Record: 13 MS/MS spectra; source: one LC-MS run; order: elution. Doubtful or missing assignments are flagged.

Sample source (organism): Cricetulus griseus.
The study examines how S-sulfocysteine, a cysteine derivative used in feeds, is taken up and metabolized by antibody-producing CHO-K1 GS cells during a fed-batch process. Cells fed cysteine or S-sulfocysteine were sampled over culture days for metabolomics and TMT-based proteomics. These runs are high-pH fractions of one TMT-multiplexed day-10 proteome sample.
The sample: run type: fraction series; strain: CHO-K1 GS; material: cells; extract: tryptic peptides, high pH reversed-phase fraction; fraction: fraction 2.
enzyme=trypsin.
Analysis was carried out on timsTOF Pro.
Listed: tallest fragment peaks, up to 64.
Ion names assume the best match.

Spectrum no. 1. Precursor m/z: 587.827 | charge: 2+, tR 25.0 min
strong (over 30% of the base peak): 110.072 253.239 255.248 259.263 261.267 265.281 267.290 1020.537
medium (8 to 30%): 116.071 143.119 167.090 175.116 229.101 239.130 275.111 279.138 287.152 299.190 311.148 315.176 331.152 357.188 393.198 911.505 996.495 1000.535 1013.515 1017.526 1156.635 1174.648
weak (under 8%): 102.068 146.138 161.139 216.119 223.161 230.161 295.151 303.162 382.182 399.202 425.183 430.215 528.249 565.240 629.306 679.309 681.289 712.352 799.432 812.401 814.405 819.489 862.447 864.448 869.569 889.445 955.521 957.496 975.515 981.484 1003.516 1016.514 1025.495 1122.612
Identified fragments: Imm-H (110.072), y1 (175.116), y2-17 (295.151), y3-17 (382.182), y3 (399.202), y4 (528.249), y5 (629.306), b6 (1000.535), prec (1174.648)
Sequence: [TMTpro]-IQTESHR
ID confidence: fairly confident, 90%

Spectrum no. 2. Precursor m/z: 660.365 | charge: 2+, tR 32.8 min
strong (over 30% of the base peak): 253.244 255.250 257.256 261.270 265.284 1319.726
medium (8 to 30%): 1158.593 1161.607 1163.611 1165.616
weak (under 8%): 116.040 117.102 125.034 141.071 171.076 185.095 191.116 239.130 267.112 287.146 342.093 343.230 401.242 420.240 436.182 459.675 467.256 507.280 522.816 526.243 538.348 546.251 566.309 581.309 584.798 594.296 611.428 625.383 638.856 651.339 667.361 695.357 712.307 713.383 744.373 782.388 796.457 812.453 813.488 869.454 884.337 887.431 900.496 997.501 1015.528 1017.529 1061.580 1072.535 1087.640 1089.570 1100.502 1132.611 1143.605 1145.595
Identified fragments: b1 (420.240), b2 (507.280), y2 (538.348), a3 (566.309), b3 (594.296), y3 (625.383), a4 (667.361), b4 (695.357), b5 (782.388), y6 (900.496), prec (1319.726)
Sequence: [TMTpro]-DSSTSSK[TMTpro]
ID confidence: fairly confident, 90%

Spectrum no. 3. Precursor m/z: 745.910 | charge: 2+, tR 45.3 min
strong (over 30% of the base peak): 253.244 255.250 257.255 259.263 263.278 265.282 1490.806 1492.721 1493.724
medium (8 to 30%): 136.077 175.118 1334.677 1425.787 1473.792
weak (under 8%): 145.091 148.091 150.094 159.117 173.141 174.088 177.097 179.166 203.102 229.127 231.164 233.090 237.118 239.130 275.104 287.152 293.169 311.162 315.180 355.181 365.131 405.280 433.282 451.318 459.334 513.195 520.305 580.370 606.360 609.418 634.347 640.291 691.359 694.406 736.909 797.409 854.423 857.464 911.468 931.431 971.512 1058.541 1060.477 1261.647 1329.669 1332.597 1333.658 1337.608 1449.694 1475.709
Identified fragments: Imm-Y (136.077), a1 (405.280), y1 (451.318), b2 (520.305), y2 (580.370), a3 (606.360), b3 (634.347), y3 (694.406), prec-18^2 (736.909), b4 (797.409), y4 (857.464), y5 (971.512), y6 (1058.541), prec (1490.806)
Sequence: [TMTpro]-QSNYNEK[TMTpro]
ID confidence: fairly confident, 90%

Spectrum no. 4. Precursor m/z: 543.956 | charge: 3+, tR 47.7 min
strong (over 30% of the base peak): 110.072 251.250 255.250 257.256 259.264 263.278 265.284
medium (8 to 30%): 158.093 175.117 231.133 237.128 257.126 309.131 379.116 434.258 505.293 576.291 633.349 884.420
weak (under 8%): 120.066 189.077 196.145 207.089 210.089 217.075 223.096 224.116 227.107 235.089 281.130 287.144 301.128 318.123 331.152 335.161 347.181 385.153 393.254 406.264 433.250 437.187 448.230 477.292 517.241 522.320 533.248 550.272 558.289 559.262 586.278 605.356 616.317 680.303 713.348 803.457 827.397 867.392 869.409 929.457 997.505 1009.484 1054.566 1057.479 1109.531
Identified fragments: Imm-H (110.072), y1-17 (158.093), y1 (175.117), internal-GNH (309.131), y2-17 (318.123), a1 (406.264), b1 (434.258), internal-GNHQ (437.187), y3 (448.230), a2 (477.292), b2 (505.293), y4-17 (559.262), y4 (576.291), a3 (605.356), b3-17 (616.317), b3 (633.349), y5 (713.348), b5 (803.457), y6 (827.397), y7-17 (867.392), y7 (884.420), y8 (997.505), b7 (1054.566)
Sequence: [TMTpro]-EAQLGNHQIC[Carbamidomethyl]R
ID confidence: confident, 99%
Organism: Cricetulus griseus

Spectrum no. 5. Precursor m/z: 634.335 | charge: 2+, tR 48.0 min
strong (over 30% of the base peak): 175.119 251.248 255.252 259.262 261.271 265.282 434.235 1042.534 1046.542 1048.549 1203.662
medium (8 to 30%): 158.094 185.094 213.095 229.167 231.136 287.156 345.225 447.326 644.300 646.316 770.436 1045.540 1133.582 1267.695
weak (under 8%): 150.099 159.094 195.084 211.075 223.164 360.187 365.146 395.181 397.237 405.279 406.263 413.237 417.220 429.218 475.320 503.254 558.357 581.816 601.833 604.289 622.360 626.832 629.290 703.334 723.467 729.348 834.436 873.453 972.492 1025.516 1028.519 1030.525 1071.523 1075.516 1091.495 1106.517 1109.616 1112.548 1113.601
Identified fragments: y1-17 (158.094), y1 (175.119), y3-17 (360.187), y4 (434.235), a2 (447.326), b2 (475.320), b3-64 (558.357), b3 (622.360), y6-17 (629.290), y6 (646.316), y7-64 (729.348), b5-64 (770.436), b5 (834.436), b6-18 (873.453)
Sequence: [TMTpro]-GLM[Oxidation]PDGTTR
ID confidence: fairly confident, 90%

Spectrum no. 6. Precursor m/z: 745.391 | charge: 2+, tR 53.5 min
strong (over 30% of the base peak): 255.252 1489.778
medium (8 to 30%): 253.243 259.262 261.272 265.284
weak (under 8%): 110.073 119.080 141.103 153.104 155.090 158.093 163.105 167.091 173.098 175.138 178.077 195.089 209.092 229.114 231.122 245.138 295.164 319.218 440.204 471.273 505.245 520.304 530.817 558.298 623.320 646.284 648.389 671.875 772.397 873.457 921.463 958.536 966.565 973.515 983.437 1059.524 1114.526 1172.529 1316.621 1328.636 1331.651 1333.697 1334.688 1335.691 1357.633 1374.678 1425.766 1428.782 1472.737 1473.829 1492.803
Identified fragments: Imm-H (110.073), y1-17 (158.093), b8^2 (558.298), b5 (772.397), b6 (873.457), y10 (1114.526), prec (1489.778)
Sequence: [TMTpro]-AGHMATLEEAR
ID confidence: fairly confident, 90%

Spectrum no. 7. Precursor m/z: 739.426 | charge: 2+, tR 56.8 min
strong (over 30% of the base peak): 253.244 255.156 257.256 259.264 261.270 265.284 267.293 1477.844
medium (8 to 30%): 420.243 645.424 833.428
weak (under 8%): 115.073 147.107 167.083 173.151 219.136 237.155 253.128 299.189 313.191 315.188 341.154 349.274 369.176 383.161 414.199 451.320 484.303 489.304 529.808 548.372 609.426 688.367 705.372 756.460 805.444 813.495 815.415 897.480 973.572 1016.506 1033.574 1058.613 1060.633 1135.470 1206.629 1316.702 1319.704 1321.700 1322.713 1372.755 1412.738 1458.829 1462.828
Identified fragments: b1 (420.243), y1 (451.320), a2 (489.304), y7^2 (529.808), y2 (548.372), y3 (645.424), b4 (705.372), y4-17 (756.460), b5-18 (815.415), b5 (833.428), y7 (1058.613), prec (1477.844)
Sequence: [TMTpro]-DPSTQPPK[TMTpro]
ID confidence: fairly confident, 90%
Organism: Cricetulus griseus

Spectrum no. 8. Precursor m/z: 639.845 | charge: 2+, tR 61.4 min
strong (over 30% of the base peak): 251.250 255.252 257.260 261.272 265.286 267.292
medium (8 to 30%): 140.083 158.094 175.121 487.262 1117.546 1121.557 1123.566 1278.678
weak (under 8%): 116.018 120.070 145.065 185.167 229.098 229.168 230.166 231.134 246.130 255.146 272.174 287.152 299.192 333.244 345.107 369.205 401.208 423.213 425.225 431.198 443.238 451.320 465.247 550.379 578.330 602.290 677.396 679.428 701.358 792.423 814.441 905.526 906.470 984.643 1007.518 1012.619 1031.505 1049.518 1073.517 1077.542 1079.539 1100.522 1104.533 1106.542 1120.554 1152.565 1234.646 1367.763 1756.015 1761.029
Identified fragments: y1-17 (158.094), y1 (175.121), y2-17 (255.146), y2 (272.174), b1 (465.247), y5 (487.262), b2 (578.330), y6 (602.290), b3 (677.396), y7 (701.358), b4 (792.423), y8 (814.441), b6 (906.470), b7 (1007.518), prec (1278.678)
Sequence: [TMTpro]-C[Carbamidomethyl]LVDGGTPR
ID confidence: fairly confident, 90%
Organism: Cricetulus griseus

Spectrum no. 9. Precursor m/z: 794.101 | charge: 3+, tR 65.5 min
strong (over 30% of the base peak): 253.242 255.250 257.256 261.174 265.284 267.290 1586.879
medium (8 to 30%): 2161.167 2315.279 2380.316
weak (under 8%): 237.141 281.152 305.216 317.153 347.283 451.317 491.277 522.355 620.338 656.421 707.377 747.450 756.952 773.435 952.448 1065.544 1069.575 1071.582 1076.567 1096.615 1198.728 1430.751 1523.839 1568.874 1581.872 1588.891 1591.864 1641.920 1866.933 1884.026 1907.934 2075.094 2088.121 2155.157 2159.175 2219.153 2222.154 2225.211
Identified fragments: whole tag (305.216), y1 (451.317), y6^2 (656.421), y5 (1198.728), y9 (1641.920)
Sequence: [TMTpro]-TAM[Oxidation]DNSEIEGEK[TMTpro]K[TMTpro]
ID confidence: fairly confident, 90%

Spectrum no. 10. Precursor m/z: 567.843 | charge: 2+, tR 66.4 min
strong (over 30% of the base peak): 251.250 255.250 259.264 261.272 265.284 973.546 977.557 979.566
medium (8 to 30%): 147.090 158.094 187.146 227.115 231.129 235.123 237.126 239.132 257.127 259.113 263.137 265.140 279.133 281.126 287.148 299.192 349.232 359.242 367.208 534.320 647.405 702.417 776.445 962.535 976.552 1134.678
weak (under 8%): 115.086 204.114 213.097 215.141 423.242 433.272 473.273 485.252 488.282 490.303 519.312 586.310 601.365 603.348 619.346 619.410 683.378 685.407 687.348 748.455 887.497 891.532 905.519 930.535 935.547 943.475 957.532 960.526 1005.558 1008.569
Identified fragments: y1-17 (158.094), y3 (359.242), b1 (433.272), y4 (488.282), b2 (534.320), y5 (601.365), a3 (619.410), b3 (647.405), y6 (702.417), a4 (748.455), b4 (776.445), prec (1134.678)
Sequence: [TMTpro]-QTLEIAR
ID confidence: tentative, 45%
Competing matches: [TMTpro]-QTLELAR [tentative, 45%]

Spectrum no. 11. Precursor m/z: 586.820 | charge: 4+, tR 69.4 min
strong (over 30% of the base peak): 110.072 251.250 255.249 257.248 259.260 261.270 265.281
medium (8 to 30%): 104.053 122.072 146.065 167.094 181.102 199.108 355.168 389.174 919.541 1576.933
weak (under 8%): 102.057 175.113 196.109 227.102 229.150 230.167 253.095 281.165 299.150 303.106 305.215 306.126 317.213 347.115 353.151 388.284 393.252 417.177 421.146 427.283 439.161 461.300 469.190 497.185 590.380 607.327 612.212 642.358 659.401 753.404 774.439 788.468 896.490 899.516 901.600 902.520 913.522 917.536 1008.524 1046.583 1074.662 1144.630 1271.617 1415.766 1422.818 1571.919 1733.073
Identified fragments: Imm-E (102.057), Imm-M (104.053), Imm-H (110.072), a1 (146.065), b2 (303.106), whole tag (305.215), a4 (469.190), b4 (497.185), b5 (612.212), y6 (1074.662), y9 (1733.073)
Sequence: [Acetyl]-MEGHDPK[TMTpro]EPEQLRK[TMTpro]
ID confidence: fairly confident, 90%

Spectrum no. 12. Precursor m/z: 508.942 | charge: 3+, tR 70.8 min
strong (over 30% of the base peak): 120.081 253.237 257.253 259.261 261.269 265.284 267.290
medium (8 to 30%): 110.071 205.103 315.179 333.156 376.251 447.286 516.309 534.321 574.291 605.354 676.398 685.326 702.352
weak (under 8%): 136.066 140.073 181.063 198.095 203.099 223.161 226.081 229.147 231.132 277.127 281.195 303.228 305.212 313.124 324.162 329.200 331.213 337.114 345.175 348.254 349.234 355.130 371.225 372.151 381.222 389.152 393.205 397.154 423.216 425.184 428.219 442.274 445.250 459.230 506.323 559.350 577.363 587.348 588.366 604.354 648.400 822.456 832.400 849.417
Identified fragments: Imm-F (120.081), whole tag (305.212), y3 (331.213), a1 (348.254), internal-QEN (372.151), b1 (376.251), y4-17 (428.219), y4 (445.250), b2 (447.286), a3 (506.323), b3-18 (516.309), b3 (534.321), y5 (574.291), a4 (577.363), b4-18 (587.348), b4 (605.354), a5 (648.400), b5 (676.398), y6-17 (685.326), y6 (702.352), y7-17 (832.400), y7 (849.417)
Sequence: [TMTpro]-AASAAFQENVGR
ID confidence: confident, 99%

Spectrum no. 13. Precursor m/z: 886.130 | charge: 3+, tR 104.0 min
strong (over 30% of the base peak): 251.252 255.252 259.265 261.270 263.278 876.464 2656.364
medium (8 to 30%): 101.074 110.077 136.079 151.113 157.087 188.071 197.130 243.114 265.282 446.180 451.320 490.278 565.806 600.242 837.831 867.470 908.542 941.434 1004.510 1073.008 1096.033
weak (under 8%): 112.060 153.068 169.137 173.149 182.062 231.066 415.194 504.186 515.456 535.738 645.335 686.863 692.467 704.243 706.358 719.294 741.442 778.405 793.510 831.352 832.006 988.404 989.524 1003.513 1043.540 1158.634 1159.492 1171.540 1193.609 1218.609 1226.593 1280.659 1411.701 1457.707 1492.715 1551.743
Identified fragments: y1 (451.320), y3 (692.467), y9^2 (706.358), y4 (793.510), b5 (876.464), y5 (908.542), b6 (1004.510), y9 (1411.701), b10 (1492.715), prec (2656.364)
Sequence: [TMTpro]-ELDDVQIQC[Carbamidomethyl]SQQDTQIK[TMTpro]
ID confidence: fairly confident, 90%